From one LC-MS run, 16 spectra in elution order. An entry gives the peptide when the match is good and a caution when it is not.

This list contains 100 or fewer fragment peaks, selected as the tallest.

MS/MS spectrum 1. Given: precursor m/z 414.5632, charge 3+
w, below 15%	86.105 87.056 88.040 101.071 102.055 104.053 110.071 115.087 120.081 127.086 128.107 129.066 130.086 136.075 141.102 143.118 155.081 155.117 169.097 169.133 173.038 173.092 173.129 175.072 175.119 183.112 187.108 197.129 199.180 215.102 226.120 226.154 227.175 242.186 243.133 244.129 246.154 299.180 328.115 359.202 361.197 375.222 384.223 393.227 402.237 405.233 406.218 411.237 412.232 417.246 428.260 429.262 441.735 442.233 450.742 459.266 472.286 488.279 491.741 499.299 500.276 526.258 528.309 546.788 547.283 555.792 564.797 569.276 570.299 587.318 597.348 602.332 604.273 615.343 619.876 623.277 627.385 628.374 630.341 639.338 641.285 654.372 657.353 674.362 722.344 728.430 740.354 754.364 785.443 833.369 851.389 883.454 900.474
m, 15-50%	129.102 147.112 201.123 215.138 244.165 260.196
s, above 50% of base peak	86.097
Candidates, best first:
1) IEVDKN(-nh3)GKDLK	70%
Peak labels:
86.097	immonium L/I
88.040	immonium D
102.055	immonium E
129.102	y1-H2O
130.086	y1-NH3
147.112	y1
187.108	VD-CO internal
215.102	VD internal
215.138	a2
226.120	KN(-nh3) internal
242.186	y2-H2O
243.133	b2
244.129	DK internal
260.196	y2
375.222	y3
384.223	y7-H2O²⁺
393.227	y7²⁺
441.735	y8-H2O²⁺
442.233	y8-NH3²⁺
450.742	y8²⁺
491.741	b9²⁺
500.276	y9²⁺
555.792	y10-H2O²⁺
564.797	y10²⁺
639.338	y6-H2O
657.353	y6
785.443	y7
883.454	y8-NH3
900.474	y8

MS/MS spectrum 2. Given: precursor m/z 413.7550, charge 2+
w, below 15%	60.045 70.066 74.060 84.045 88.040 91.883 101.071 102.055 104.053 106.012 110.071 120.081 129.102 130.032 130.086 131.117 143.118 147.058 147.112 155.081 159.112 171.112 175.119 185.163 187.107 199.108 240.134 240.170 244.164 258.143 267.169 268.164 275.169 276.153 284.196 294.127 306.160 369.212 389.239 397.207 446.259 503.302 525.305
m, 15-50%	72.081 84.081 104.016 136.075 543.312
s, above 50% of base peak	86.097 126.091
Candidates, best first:
1) IGIPGLEK	99%
Peak labels:
70.066	immonium P
84.045	immonium E-H2O
84.081	immonium K-NH3
86.097	immonium L/I
102.055	immonium E
129.102	y1-H2O
130.086	y1-NH3
143.118	a2
147.112	y1
155.081	PG internal
171.112	b2
258.143	y2-H2O
268.164	GIP internal
276.153	y2
284.196	b3
389.239	y3
397.207	PGLE internal
446.259	y4
525.305	y5-H2O
543.312	y5

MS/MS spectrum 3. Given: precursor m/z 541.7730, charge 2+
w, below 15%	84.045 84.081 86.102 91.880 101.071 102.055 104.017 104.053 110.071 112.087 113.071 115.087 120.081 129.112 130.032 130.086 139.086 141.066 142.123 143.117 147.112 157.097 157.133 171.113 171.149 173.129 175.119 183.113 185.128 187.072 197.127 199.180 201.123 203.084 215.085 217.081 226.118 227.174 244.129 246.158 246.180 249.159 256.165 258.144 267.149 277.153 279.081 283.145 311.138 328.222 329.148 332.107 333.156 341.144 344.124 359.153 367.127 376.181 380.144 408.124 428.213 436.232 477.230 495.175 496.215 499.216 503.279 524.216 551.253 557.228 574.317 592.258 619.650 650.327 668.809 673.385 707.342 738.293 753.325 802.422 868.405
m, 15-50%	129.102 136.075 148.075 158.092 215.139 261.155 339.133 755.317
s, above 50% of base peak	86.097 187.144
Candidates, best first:
1) TLIYDTS(fo)NK	90%
Peak labels:
84.081	immonium K-NH3
86.097	immonium L/I
129.102	y1-H2O
130.086	y1-NH3
136.075	immonium Y
147.112	y1
187.144	a2
197.127	b2-H2O
199.180	LI-CO internal
215.139	b2
217.081	DT internal
227.174	LI internal
244.129	y2-NH3
249.159	IY-CO internal
261.155	y2
277.153	IY internal
328.222	b3
332.107	DTS(fo) internal
359.153	y3-NH3
376.181	y3
380.144	YDT internal
477.230	y4
495.175	YDTS(fo) internal
592.258	y5
738.293	y6-NH3
755.317	y6
868.405	y7

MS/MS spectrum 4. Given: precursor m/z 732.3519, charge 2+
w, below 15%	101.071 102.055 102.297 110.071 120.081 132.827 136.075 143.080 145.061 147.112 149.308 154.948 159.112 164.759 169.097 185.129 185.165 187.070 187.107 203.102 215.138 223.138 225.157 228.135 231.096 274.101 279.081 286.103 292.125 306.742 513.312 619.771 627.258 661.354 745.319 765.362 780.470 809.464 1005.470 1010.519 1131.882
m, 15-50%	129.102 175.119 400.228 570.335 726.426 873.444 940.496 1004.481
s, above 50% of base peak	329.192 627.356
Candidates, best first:
1) VSSGEMM(ox)VGGLAPGR	95%
Peak labels:
102.055	immonium E
145.061	SG internal
159.112	a2
169.097	b2-H2O
175.119	y1
185.129	LA internal
187.070	GE internal
187.107	b2
228.135	GGL internal
274.101	SGE internal
279.081	MM(ox) internal
329.192	y3
400.228	y4
513.312	y5
570.335	y6
627.356	y7
726.426	y8
809.464	y9-CH4SO
940.496	y10-CH4SO

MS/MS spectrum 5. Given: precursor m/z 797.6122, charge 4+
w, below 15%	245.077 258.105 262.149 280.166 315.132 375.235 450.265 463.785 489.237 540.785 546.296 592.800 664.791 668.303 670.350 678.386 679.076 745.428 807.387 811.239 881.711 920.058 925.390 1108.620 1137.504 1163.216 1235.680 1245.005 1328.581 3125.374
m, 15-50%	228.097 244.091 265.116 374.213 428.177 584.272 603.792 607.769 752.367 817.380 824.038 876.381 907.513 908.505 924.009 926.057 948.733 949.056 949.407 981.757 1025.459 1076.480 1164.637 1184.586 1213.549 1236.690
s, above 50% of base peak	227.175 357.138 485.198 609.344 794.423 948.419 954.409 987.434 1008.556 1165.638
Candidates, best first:
1) LLVSMC(pam)QGNRDENQSIN(deam)HQMAQEDAQR	70%
Peak labels:
227.175	b2
315.132	DAQ internal
374.213	y3
489.237	y4
664.791	y11²⁺
817.380	y7
824.038	y21³⁺
948.419	y8
1025.459	y26³⁺
1076.480	y9
1213.549	y10
1328.581	y11

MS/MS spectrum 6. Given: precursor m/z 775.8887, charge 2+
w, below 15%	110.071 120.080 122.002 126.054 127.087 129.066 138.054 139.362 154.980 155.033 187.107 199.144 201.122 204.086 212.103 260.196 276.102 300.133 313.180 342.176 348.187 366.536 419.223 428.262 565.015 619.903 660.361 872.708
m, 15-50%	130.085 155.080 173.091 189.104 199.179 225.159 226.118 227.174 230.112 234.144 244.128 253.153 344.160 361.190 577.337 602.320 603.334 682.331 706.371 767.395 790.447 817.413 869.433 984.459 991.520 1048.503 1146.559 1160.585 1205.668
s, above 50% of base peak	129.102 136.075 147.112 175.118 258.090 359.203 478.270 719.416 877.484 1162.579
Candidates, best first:
1) TC(pam)IGNNSAAAVSMLK	99%
Peak labels:
129.102	y1-H2O
130.085	y1-NH3
147.112	y1
212.103	SAA-H2O internal
230.112	SAA internal
258.090	b2-H2O
260.196	y2
276.102	b2
361.190	a3
478.270	y4
577.337	y5
719.416	y7
790.447	y8
877.484	y9
991.520	y10
1162.579	y12

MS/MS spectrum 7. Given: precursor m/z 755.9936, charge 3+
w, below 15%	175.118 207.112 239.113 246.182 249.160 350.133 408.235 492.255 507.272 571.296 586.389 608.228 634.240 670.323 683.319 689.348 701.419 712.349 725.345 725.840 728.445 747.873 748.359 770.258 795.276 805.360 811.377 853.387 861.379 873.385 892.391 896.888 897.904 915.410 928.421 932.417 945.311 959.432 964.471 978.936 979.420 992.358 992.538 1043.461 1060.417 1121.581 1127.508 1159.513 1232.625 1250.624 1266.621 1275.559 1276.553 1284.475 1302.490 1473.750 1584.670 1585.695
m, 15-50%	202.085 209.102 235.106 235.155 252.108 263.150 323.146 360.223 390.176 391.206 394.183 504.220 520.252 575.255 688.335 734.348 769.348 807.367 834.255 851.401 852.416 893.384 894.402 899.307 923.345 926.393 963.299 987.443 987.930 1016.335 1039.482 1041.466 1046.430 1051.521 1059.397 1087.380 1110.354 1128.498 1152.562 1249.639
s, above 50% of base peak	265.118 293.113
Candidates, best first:
1) YEGSGEDGGAAAQSLYIANHAY + a sodium ion in place of a proton (+21.982 Da) (site open)	90%
Peak labels:
235.106	y2-H2O
265.118	a2
293.113	b2
323.146	ANH internal
350.133	b3
390.176	y3
394.183	ANHA internal
504.220	y4
575.255	y5
688.335	y6
811.377	y16²⁺
851.401	y7
915.410	y18²⁺
945.311	b10
964.471	y8
978.936	y20-NH3²⁺
987.443	y20²⁺
1043.461	y21-NH3²⁺
1051.521	y9
1059.397	a12
1087.380	b12
1232.625	y11-H2O
1250.624	y11
1284.475	b14-H2O
1302.490	b14

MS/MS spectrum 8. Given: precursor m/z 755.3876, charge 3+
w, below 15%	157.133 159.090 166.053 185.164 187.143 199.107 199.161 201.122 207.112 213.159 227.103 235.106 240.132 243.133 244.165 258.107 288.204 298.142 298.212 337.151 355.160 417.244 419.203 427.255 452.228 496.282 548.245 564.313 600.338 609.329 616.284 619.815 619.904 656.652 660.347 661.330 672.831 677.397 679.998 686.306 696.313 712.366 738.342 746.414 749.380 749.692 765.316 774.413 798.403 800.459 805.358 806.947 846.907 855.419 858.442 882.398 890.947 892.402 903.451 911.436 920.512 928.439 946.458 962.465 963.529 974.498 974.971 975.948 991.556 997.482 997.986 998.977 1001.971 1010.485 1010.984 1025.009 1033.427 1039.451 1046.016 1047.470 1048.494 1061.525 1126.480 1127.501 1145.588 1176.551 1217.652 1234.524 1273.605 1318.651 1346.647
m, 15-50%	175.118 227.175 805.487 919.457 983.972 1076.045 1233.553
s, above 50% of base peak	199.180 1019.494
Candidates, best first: unassigned

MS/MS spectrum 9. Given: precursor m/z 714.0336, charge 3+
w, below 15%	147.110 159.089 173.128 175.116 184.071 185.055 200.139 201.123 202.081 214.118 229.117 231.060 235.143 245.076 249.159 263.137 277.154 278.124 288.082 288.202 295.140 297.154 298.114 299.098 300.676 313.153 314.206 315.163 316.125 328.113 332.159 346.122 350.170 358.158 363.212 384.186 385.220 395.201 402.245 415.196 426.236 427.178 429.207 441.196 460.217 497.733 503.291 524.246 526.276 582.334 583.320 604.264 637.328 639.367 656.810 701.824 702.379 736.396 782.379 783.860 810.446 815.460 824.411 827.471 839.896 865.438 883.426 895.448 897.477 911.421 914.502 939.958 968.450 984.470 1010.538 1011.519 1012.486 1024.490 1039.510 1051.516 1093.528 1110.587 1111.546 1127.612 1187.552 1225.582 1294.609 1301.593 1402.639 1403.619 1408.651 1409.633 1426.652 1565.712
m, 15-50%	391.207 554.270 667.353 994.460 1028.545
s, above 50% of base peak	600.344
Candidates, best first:
1) DLNHIC(pam)VINEHGKEKYR picked at isotope +1	20%
2) ISYKDALDRSMVEEGTGLR	5%
More than one sequence is compatible with the scan.
Peak labels (best match):
175.116	y1
201.123	a2
229.117	b2
297.154	b5²⁺
315.163	a3
384.186	b6²⁺
637.328	y10²⁺
1028.545	y8-H2O
1093.528	b9

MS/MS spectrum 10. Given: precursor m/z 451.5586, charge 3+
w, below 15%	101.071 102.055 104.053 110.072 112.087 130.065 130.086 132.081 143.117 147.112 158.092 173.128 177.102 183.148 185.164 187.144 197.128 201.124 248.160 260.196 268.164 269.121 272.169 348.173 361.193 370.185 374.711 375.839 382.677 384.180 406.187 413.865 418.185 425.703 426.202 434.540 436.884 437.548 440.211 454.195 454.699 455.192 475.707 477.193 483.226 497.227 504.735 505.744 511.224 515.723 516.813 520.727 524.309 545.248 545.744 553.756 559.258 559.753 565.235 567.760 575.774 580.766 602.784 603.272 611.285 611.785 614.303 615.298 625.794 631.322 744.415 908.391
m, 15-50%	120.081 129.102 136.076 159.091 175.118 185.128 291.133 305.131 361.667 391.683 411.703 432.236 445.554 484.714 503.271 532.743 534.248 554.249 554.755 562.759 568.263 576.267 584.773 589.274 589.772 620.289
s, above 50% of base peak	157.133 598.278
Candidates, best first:
1) LATVGELQAAWR plus a calcium ion in place of two protons (+37.947 Da), site not determined	90%
Peak labels:
101.071	immonium Q
112.087	immonium R-NH3
157.133	a2
158.092	y1-NH3
159.091	immonium W
175.118	y1
185.128	b2
268.164	b3-H2O
361.193	y2
413.865	y11³⁺
432.236	y3
445.554	precursor-H2O³⁺
475.707	y8-H2O²⁺
484.714	y8²⁺
503.271	y4
534.248	y9²⁺
575.774	y10-H2O²⁺
576.267	y10-NH3²⁺
584.773	y10²⁺
611.285	y11-H2O²⁺
611.785	y11-NH3²⁺
614.303	y5-NH3
620.289	y11²⁺
631.322	y5
744.415	y6

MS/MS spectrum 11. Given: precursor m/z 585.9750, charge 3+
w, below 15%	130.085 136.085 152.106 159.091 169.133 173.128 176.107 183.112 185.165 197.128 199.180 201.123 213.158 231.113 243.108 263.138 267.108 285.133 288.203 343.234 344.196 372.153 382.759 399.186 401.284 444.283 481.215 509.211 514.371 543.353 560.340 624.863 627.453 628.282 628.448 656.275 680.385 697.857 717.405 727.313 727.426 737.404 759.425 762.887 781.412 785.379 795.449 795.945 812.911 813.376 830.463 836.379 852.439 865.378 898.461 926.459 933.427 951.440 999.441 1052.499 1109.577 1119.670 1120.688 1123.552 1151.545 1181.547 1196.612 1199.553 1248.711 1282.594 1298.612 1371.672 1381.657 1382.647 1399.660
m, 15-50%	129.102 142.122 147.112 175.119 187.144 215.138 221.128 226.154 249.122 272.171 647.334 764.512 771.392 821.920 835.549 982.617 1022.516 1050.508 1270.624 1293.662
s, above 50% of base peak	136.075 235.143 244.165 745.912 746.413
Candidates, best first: unassigned

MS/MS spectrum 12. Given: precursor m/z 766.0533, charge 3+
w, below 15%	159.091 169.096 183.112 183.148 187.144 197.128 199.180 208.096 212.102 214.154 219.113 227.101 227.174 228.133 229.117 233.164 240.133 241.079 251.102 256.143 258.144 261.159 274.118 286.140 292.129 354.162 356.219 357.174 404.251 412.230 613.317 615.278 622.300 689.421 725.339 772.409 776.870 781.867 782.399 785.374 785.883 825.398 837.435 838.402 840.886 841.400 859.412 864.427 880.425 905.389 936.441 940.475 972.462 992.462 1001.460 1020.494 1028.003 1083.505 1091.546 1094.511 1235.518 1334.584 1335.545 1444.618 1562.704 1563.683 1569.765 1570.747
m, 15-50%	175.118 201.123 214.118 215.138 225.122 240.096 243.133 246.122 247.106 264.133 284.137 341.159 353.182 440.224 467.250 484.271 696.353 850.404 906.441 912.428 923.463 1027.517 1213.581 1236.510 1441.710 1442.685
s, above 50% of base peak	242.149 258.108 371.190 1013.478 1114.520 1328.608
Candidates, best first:
1) IQEIIEQLDVTTSEYEKEK picked at isotope +1	55%
2) IQEIIEQ(deam)LDVTTSEYEKEK	30%
A deamidated peptide is hard to tell from a heavier isotope of the unmodified one.
Peak labels (best match):
183.112	VT-H2O internal
199.180	II-CO internal
201.123	VT internal
214.154	a2
215.138	EI-CO internal
225.122	b2-NH3
227.174	II internal
229.117	LD internal
240.096	QE-H2O internal
242.149	b2
243.133	EI internal
258.108	QE internal
258.144	y2-H2O
353.182	b3-H2O
354.162	b3-NH3
356.219	EII internal
357.174	QLD internal
371.190	b3
404.251	y3
467.250	b4-NH3
484.271	b4
696.353	y5
776.870	y13-NH3²⁺
785.374	y13²⁺
825.398	y6
837.435	b7-NH3
840.886	y14-H2O²⁺
841.400	y14-NH3²⁺
906.441	y15²⁺
912.428	y7
1013.478	y8
1027.517	y17²⁺
1091.546	y18²⁺
1114.520	y9
1213.581	y10
1328.608	y11
1441.710	y12
1569.765	y13

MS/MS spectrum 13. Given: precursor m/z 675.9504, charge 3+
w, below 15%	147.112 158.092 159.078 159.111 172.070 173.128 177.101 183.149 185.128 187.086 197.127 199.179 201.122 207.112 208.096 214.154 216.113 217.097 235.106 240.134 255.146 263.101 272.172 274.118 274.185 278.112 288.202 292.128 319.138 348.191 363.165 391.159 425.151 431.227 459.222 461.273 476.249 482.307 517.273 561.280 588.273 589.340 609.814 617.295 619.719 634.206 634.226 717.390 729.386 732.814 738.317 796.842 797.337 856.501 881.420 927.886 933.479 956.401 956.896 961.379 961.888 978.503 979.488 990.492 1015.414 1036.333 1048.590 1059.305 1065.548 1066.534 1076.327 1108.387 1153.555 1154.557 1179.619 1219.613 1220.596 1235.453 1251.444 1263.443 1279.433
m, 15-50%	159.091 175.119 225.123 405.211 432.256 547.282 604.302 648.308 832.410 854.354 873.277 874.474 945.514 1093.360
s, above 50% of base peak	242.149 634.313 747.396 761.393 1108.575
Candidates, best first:
1) NGFDQC(pam)DYGWLSDASVR, carrying a sodium ion in place of a proton (+21.982 Da) at an undetermined site	90%
Peak labels:
158.092	y1-NH3
159.091	immonium W
172.070	b2
173.128	LS-CO internal
175.119	y1
201.122	LS internal
235.106	FD-CO internal
263.101	FD internal
274.185	y2
319.138	b3
391.159	FDQ internal
432.256	y4
547.282	y5
617.295	y6-NH3
634.313	y6
729.386	y7-H2O
732.814	y12²⁺
747.396	y7
796.842	y13²⁺
797.337	y13²⁺ 13C
854.354	y14²⁺
873.277	b7
927.886	y15²⁺
933.479	y8
956.401	y16²⁺
956.896	y16²⁺ 13C
990.492	y9
1036.333	b8
1076.327	b9-NH3
1093.360	b9
1153.555	y10
1154.557	y10 13C
1251.444	a10
1279.433	b10

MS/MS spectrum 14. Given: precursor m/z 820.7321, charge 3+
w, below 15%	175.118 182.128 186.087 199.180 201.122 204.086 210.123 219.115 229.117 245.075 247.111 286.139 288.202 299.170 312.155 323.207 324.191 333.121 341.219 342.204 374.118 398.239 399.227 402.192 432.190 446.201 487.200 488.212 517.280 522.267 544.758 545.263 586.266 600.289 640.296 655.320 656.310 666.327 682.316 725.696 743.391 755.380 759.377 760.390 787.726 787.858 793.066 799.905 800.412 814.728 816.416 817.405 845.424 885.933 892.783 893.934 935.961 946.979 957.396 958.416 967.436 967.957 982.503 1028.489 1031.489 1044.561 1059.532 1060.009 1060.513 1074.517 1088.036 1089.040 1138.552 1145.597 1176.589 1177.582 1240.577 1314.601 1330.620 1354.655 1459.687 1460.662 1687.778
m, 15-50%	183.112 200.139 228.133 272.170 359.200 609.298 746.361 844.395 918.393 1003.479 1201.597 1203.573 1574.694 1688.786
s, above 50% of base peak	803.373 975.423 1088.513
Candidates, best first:
1) QVLGQM(ox)VIDEELLGDGHSYSPR picked at isotope +1	90%
Peak labels:
175.118	y1
186.087	GQ internal
200.139	a2
201.122	ID-CO internal
210.123	b2-H2O
219.115	M(ox)V-CO internal
228.133	b2
229.117	ID internal
245.075	DE internal
247.111	M(ox)V internal
272.170	y2
286.139	LGD internal
299.170	LGQ internal
323.207	b3-H2O
324.191	b3-NH3
333.121	GQM(ox) internal
341.219	b3
359.200	y3
374.118	DEE internal
398.239	b4
402.192	y7²⁺
432.190	GQM(ox)V internal
487.200	IDEE internal
488.212	y9²⁺
522.267	y4
544.758	y10²⁺
545.263	y10²⁺ 13C
609.298	y5
655.320	b6-H2O
656.310	b6-NH3
746.361	y6
755.380	b7-NH3
787.858	y14²⁺
803.373	y7
814.728	precursor-NH3³⁺
844.395	y15²⁺
893.934	y16²⁺
918.393	y8
958.416	y9-NH3
967.436	y17²⁺
975.423	y9
982.503	b9-H2O
1031.489	y18²⁺
1060.009	y19²⁺
1060.513	y19²⁺ 13C
1088.513	y10
1201.597	y11
1240.577	b11-H2O
1330.620	y12
1354.655	b12-NH3
1459.687	y13
1574.694	y14
1687.778	y15
1688.786	y15 13C

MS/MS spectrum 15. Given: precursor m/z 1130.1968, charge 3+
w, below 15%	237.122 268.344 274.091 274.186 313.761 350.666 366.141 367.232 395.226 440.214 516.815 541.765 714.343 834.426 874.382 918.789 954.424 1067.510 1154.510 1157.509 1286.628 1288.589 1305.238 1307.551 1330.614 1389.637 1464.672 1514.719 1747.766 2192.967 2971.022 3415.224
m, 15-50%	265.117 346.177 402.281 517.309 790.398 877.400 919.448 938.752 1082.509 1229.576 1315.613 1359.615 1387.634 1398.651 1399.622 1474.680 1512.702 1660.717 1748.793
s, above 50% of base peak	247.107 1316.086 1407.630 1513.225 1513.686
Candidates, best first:
1) YTVPLPSPVQDSENLSGESGTFYEGTDDKVR picked at isotope +1	75%
2) YTVPLPSPVQDSEN(deam)LSGESGTFYEGTDDKVR	10%
Peak labels (best match):
237.122	a2
247.107	b2-H2O
265.117	b2
274.186	y2
346.177	b3-H2O
395.226	PLPS internal
402.281	y3
440.214	PVQD internal
517.309	y4
541.765	y9²⁺
790.398	y7
874.382	y16²⁺
919.448	y8
1082.509	y9
1229.576	y10
1315.613	y24²⁺
1330.614	y11
1387.634	y12
1398.651	y26-H2O²⁺
1407.630	y26²⁺
1474.680	y13
1512.702	y28²⁺
1660.717	y15
1747.766	y16

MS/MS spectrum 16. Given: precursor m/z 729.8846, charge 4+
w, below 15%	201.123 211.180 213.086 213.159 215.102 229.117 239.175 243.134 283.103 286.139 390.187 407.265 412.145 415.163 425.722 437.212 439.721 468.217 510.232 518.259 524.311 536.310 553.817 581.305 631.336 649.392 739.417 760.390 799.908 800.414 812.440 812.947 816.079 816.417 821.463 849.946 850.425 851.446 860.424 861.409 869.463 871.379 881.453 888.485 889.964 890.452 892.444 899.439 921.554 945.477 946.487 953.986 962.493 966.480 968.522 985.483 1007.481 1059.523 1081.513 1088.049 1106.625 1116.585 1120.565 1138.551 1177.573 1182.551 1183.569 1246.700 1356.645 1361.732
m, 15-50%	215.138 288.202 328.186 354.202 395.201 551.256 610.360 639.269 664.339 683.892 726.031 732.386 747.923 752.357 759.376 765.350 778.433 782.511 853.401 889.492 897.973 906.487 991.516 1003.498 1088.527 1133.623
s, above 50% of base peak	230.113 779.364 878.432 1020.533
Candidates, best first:
1) TPPPGQAGKSVPGYNVMILDDNM(ox)QKLK picked at isotope +2	45%
Peak labels:
732.386	y12²⁺
760.390	y6-NH3
890.452	y15-H2O²⁺
892.444	y7
897.973	b18²⁺
899.439	y15²⁺
1003.498	b20-NH3²⁺
1007.481	y8
1020.533	b11
1120.565	y9

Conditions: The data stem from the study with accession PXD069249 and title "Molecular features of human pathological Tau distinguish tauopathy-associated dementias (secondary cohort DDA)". Species: Homo sapiens. Pathological Tau was isolated from post-mortem brain tissue of people with different tauopathies to find disease-specific molecular features. This subset compares progressive supranuclear palsy, corticobasal degeneration and Pick's disease in one brain region (Brodmann area 39). Sample conditions: material: brain tissue, Brodmann area 39; extract: sarkosyl-insoluble fraction; clinical group: progressive supranuclear palsy. The peptides come from proteins digested with trypsin. Note that the data were acquired on Q Exactive HF with HCD fragmentation.